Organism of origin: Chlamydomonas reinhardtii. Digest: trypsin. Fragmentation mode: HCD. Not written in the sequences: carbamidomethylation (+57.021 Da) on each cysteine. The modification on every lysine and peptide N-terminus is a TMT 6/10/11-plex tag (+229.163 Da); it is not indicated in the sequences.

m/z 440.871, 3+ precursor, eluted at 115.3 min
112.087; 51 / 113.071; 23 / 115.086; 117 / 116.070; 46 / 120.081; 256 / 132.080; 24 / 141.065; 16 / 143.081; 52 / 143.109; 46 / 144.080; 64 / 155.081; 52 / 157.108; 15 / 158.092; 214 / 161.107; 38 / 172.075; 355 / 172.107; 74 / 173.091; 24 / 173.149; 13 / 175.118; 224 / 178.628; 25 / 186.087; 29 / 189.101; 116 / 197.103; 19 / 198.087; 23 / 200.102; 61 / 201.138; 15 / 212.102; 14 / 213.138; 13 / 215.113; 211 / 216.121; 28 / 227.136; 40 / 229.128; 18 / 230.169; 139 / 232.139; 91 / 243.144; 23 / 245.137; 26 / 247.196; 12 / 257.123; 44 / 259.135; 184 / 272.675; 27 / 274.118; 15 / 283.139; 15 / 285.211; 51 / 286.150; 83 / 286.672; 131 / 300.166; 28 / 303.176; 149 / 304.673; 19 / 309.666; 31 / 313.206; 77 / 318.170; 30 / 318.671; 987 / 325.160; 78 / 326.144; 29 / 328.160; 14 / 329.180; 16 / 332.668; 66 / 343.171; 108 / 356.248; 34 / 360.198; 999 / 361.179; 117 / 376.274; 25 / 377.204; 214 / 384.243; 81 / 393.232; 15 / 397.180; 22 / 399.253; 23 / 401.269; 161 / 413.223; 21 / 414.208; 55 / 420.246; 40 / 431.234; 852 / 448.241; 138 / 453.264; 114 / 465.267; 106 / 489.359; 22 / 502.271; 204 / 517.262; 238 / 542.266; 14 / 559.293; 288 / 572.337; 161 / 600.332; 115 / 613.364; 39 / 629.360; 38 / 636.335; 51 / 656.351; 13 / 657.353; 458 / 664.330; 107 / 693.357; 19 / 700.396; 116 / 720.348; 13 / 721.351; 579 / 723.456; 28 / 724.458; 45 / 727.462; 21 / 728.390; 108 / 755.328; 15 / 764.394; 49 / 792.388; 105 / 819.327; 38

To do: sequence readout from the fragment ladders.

The uncharged mass of the precursor at m/z 440.871 (3+) is 1319.591 Da.

From the C-terminus, the y series, with water plus one proton (19.018) as its origin:
y1 175.118: +156.100 = R
y2 232.139: +57.021 = G
y3 303.176: +71.037 = A
y4 360.198: +57.022 = G
y5 431.234: +71.036 = A
y6 502.271: +71.037 = A
y7 559.293: +57.022 = G
Beyond the last y ion, up to the whole peptide (MH+): 761.31 = residues not identified by this step

b-ion series, N-terminus onward, starting at 1.007 (a proton):
b1 377.204: +376.197 = M(+15.99) with the terminal +229.16
b2 448.241: +71.037 = A
b 819.327: +371.086 = residues not identified by this step

Across the two ladders, b 448.241 to the complement of y 559.293: 314.07 = residues not identified by this step

Partial sequence: M(+15.99)A[314.07 Da]GAAGAGR.

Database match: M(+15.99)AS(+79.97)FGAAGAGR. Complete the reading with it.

Gap 314.07 -> S(+79.97)F (314.067)
Calculated mass 1319.590 Da; observed 1319.591 Da.

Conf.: near certain
Ions assigned:
- R-17 immonium, 112.087
- internal AA-28, 115.086
- F immonium, 120.081
- internal AA, 143.081
- y1-18, 157.108
- y1-17, 158.092
- y1, 175.118
- internal GAG, 186.087
- internal GAA, 200.102
- y2-17, 215.113
- y5^2, 216.121
- intact tag, 230.169
- y2, 232.139
- internal GAAG, 257.123
- y3-17, 286.150
- y3, 303.176
- y4-17, 343.171
- y4, 360.198
- b1, 377.204
- b2-64, 384.243
- y5-17, 414.208
- a2, 420.246
- y5, 431.234
- b2, 448.241
- y6, 502.271
- b3-98, 517.262
- y7-17, 542.266
- y7, 559.293
- b4-98, 664.330
- b5-98, 721.351
- b5-64, 755.328
- b6-98, 792.388
- b5, 819.327